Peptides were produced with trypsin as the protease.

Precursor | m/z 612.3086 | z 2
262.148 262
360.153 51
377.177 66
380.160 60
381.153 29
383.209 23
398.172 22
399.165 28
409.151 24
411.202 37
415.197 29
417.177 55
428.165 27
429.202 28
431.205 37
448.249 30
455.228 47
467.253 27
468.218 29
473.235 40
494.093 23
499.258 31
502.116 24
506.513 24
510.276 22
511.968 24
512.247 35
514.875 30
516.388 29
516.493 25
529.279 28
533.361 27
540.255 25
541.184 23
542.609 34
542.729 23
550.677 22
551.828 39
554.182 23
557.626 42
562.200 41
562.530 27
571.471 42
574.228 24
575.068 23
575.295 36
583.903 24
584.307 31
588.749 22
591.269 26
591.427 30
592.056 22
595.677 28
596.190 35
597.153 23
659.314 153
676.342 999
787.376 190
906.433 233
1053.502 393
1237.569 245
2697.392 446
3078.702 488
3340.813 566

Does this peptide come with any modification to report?
None.

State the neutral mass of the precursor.
(m/z − 1.00728) × 2 = 1222.603 Da.

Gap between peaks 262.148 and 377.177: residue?
With a residue mass of 115.027, aspartate (D) matches the gap of 115.029.

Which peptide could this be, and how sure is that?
{"AVFTEWLDSR": "near certain"}

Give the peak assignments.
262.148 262 y2
360.153 51 y3-NH3
377.177 66 y3
380.160 60 ?
381.153 29 ?
383.209 23 ?
398.172 22 ?
399.165 28 internal TEW-H2O
409.151 24 ?
411.202 37 ?
415.197 29 internal WLD
417.177 55 internal TEW
428.165 27 ?
429.202 28 ?
431.205 37 ?
448.249 30 ?
455.228 47 ?
467.253 27 ?
468.218 29 ?
473.235 40 y4-NH3
494.093 23 ?
499.258 31 ?
502.116 24 ?
506.513 24 ?
510.276 22 ?
511.968 24 ?
512.247 35 ?
514.875 30 ?
516.388 29 ?
516.493 25 ?
529.279 28 ?
533.361 27 ?
540.255 25 ?
541.184 23 ?
542.609 34 ?
542.729 23 ?
550.677 22 ?
551.828 39 ?
554.182 23 ?
557.626 42 ?
562.200 41 ?
562.530 27 ?
571.471 42 ?
574.228 24 ?
575.068 23 ?
575.295 36 ?
583.903 24 ?
584.307 31 ?
588.749 22 ?
591.269 26 ?
591.427 30 ?
592.056 22 ?
595.677 28 ?
596.190 35 ?
597.153 23 ?
659.314 153 y5-NH3
676.342 999 y5
787.376 190 y6-H2O
906.433 233 y7
1053.502 393 y8
1237.569 245 ?
2697.392 446 ?
3078.702 488 ?
3340.813 566 ?

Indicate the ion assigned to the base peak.
m/z 676.342 = y5; the last 5 residues (WLDSR), charge 1+.

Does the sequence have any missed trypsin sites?
No.

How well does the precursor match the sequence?
m/z calculated: 612.3064. Resulting error: +3.6 ppm.

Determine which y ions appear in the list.
y2, y3, y5, y7 and y8.